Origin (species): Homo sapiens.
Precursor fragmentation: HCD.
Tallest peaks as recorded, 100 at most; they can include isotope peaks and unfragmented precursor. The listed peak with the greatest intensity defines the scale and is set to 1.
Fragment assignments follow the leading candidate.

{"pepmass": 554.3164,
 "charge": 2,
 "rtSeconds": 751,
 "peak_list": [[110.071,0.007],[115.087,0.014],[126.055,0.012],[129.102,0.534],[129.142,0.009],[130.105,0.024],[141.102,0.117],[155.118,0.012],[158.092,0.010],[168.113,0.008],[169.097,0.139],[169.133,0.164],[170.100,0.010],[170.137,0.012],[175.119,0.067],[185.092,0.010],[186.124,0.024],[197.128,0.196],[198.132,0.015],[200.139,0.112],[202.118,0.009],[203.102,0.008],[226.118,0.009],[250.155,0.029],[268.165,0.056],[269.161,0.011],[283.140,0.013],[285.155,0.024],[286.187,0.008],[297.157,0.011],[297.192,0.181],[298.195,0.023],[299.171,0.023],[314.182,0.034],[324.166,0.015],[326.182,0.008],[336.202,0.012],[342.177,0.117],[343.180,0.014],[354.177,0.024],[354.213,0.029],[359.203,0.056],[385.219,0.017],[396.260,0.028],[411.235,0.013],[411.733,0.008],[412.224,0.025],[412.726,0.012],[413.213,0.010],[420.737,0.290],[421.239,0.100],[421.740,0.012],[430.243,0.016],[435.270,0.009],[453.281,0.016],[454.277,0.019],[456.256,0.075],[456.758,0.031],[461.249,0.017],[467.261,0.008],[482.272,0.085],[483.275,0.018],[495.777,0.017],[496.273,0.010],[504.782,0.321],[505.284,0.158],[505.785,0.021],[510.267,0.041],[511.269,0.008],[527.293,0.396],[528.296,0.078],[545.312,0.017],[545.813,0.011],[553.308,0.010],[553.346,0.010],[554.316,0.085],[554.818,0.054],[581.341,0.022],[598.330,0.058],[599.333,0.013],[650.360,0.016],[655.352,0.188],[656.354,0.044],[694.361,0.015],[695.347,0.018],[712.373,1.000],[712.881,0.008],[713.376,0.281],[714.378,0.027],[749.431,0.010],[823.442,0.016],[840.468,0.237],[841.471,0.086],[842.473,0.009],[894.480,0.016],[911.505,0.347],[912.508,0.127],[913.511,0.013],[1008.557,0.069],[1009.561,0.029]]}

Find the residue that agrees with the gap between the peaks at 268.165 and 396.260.
The peaks are 128.095 apart, matching lysine (K) with residue mass 128.095.

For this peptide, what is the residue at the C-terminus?
Arginine [R].

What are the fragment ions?
internal PA-CO at 141.102 | y1-NH3 at 158.092 | internal PA at 169.097 | a2 at 169.133 | internal PA isotope at 170.100 | a2 isotope at 170.137 | y1 at 175.119 | internal PS at 185.092 | internal KG at 186.124 | b2 at 197.128 | b2 isotope at 198.132 | internal AK at 200.139 | internal GAP at 226.118 | b3-H2O at 250.155 | b3 at 268.165 | internal GGAP at 283.140 | internal GAPA at 297.157 | internal PAK at 297.192 | internal PAK isotope at 298.195 | internal AKGG at 314.182 | y3-NH3 at 342.177 | y3-NH3 isotope at 343.180 | internal PAKG at 354.213 | y3 at 359.203 | b4 at 396.260 | internal PAKGG at 411.235 | y4-NH3 at 413.213 | y9++ at 420.737 | y9++ isotope at 421.239 | y9++ 2nd isotope at 421.740 | y4 at 430.243 | b5-H2O at 435.270 | b5 at 453.281 | y10++ at 456.256 | y10++ isotope at 456.758 | b11++ at 467.261 | internal PAKGGA at 482.272 | internal PAKGGA isotope at 483.275 | y11-H2O++ at 495.777 | y11++ at 504.782 | y11++ isotope at 505.284 | y11++ 2nd isotope at 505.785 | y5-NH3 at 510.267 | y5-NH3 isotope at 511.269 | y5 at 527.293 | y5 isotope at 528.296 | precursor-H2O++ at 545.312 | precursor-H2O++ isotope at 545.813 | a7 at 553.346 | precursor++ at 554.316 | precursor++ isotope at 554.818 | b7 at 581.341 | y6 at 598.330 | y6 isotope at 599.333 | y7 at 655.352 | y7 isotope at 656.354 | y8-H2O at 694.361 | y8-NH3 at 695.347 | y8 at 712.373 | y8 isotope at 713.376 | y8 2nd isotope at 714.378 | b9 at 749.431 | y9-NH3 at 823.442 | y9 at 840.468 | y9 isotope at 841.471 | y9 2nd isotope at 842.473 | y10-NH3 at 894.480 | y10 at 911.505 | y10 isotope at 912.508 | y10 2nd isotope at 913.511 | y11 at 1008.557 | y11 isotope at 1009.561

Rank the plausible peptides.
VPAKGGAPAPSR - very high, 99%

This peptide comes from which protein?
Disintegrin and metalloproteinase domain-containing protein 8 (ADAM8, P78325), residues 710 to 721.

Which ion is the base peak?
The ion at m/z 712.373 is y8, corresponding to the last 8 residues (GGAPAPSR), charge 1+.